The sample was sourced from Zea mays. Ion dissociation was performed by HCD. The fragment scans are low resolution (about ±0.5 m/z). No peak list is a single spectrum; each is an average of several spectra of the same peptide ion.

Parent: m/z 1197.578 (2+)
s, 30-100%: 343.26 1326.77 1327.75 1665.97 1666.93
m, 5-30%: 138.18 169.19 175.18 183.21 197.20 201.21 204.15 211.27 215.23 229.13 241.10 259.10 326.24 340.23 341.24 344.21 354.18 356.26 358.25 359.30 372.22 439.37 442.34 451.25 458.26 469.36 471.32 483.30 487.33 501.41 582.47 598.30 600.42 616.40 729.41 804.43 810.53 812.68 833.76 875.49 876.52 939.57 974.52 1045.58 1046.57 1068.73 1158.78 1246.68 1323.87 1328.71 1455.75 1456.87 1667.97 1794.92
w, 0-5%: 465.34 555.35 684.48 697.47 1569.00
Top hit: VEEIEEPLEPALAVAC[Carbamidomethyl]ADDPAR
ID confidence: 99%
Modifications: carbamidomethylation on C16; Calculated mass: 2393.1421 Da; Intensity explained: 71%; Backbone bonds with an ion: 16 of 21; Order not shown by the fragments: V1-E2, P10-A11, C16-D18, P20-A21
Ion assignments: 175.18 (y1), 343.26 (y3), 458.26 (y4), 804.43 (y7), 875.49 (y8), 974.52 (y9), 1045.58 (y10), 1158.78 (y11), 1326.77 (y13), 1455.75 (y14), 1569.00 (y15), 1665.97 (y16), 833.76 (y16^2), 1794.92 (y17), 229.13 (b2), 358.25 (b3), 471.32 (b4), 600.42 (b5), 729.41 (b6), 939.57 (b8), 1068.73 (b9), 326.24 (y3-17), 555.35 (y5-18), 211.27 (b2-18), 340.23 (b3-18), 582.47 (b5-18), 201.21 (a2), 359.30 (b3 M+1), 876.52 (y8 M+1), 1046.57 (y10 M+1), 1327.75 (y13 M+1), 1456.87 (y14 M+1), 1666.93 (y16 M+1)